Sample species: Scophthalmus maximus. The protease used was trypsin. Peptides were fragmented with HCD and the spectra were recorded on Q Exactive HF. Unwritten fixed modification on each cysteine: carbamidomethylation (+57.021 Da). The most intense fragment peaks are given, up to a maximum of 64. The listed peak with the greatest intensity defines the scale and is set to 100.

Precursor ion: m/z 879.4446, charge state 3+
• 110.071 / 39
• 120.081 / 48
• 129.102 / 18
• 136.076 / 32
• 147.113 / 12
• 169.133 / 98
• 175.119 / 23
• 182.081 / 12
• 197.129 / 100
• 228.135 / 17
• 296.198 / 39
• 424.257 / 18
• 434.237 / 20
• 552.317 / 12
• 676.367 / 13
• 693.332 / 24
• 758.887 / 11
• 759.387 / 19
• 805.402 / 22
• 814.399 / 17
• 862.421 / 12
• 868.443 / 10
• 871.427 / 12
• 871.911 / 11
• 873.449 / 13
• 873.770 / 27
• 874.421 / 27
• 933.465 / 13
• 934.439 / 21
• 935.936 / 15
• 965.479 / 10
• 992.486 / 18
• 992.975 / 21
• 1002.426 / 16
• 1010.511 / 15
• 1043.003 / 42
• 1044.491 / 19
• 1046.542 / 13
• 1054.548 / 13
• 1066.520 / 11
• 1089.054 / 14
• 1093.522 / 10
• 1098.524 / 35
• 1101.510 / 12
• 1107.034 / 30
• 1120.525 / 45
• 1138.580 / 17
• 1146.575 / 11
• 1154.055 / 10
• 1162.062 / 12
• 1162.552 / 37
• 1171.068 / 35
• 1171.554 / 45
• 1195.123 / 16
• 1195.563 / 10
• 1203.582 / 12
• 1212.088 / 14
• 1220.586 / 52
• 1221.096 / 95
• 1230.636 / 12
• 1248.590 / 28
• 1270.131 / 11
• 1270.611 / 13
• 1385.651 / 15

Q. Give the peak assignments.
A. 175.119: y1; 434.237: y4; 676.367: y6; 805.402: y7; 934.439: y8; 1120.525: y9; 1248.590: y10; 1385.651: y11; 693.332: y11++; 871.427: y14++; 935.936: y15++; 992.486: y16++; 1043.003: y17++; 1107.034: y18++; 1171.068: y19++; 1220.586: y20++; 1270.131: y21++; 197.129: b2; 296.198: b3; 424.257: b4; 552.317: b5; 1010.511: b9; 758.887: b13++; 862.421: y14-H2O++; 1098.524: y18-NH3++; 1162.062: y19-H2O++; 1162.552: y19-NH3++; 1212.088: y20-NH3++; 1093.522: b18-NH3++; 169.133: a2; 873.449: p-H2O+++; 873.770: p-NH3+++; 228.135: int. VQ; 110.071: imm H; 759.387: b13++ isotope; 1221.096: y20++ isotope

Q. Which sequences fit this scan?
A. PVVQQTLEDLQHQWEELEGTTR
Reliability: high